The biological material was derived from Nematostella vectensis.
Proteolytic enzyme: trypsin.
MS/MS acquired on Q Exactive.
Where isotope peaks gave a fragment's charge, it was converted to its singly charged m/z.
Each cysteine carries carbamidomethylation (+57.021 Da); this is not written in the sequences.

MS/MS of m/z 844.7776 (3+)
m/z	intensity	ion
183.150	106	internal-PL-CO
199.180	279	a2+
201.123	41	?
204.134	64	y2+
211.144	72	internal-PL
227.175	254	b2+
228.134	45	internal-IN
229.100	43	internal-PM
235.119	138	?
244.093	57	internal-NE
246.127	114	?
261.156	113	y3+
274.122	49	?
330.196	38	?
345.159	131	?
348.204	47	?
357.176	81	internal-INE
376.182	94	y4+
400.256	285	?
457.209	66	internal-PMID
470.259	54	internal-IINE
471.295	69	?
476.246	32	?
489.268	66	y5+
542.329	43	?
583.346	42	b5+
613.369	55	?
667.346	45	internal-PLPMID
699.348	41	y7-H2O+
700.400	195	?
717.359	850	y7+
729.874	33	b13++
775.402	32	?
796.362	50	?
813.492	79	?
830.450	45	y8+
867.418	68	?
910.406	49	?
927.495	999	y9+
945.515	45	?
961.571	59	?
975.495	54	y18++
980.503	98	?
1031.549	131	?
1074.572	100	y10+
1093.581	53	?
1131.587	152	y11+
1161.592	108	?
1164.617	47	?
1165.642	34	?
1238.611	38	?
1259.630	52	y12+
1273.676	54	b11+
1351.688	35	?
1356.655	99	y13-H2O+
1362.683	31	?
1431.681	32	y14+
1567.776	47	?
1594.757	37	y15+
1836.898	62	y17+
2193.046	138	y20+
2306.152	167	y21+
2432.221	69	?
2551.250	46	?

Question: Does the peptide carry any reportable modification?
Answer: Negative.

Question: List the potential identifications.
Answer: {"LIINELNKYGDQGFPLPMIDGGK": "confident"}

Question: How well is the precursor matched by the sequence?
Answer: The error is +0.6 ppm relative to the theoretical m/z of 844.7771.

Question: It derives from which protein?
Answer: Bactericidal permeability-increasing protein (NEMVEDRAFT_v1g170435, A7SGM5), residues 433 to 455; the same sequence is also encoded elsewhere (other genes: 1).

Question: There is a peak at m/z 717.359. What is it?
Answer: The peak at m/z 717.359 is the ion y7+, which here means the last 7 residues (PMIDGGK), charge 1+.

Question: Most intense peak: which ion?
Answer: Peak at m/z 927.495, assigned y9+: the last 9 residues (PLPMIDGGK), charge 1+.